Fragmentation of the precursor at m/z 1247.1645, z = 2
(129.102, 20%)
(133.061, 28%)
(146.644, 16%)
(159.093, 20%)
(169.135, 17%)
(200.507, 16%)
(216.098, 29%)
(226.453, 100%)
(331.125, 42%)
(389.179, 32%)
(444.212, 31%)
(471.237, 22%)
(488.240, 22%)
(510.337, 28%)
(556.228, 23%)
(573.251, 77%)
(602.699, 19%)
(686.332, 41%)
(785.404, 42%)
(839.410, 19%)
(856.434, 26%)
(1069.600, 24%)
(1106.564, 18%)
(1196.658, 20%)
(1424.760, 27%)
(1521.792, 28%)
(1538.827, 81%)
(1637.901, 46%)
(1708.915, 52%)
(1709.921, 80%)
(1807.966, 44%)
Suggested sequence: NTDIEIVAVNDLTDNATLAHLLK, 99%
Precursor error: +0.9 ppm | Intensity explained: 69% | Backbone bonds with an ion: 11 of 22 | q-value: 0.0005 | Residues whose order the peaks leave open: N1-T2, D11-L12, T13-A19, H20-K23
Fragment annotation:
510.34 y4+
1196.66 y11+
1424.76 y13+ +DL
1538.83 y14+ +N
1637.90 y15+ +V
1708.92 y16+ +A
1807.97 y17+ +V
216.10 b2+ +NT
331.13 b3+ +D
444.21 b4+ +I
573.25 b5+ +E
686.33 b6+ +I
785.40 b7+ +V
856.43 b8+ +A
129.10 y1-H2O+
1521.79 y14-NH3+
556.23 b5-NH3+
839.41 b8-NH3+
1709.92 y16+ 13C

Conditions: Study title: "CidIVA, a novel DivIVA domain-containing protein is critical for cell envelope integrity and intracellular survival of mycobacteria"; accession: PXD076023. Experimental condition: organism: Mycobacterium smegmatis; material: cell lysate immunoprecipitate; treatment: anti-FLAG pull-down; time: 12 h growth. The peptides come from proteins digested with trypsin. Recorded with HCD fragmentation (instrument: orbitrap).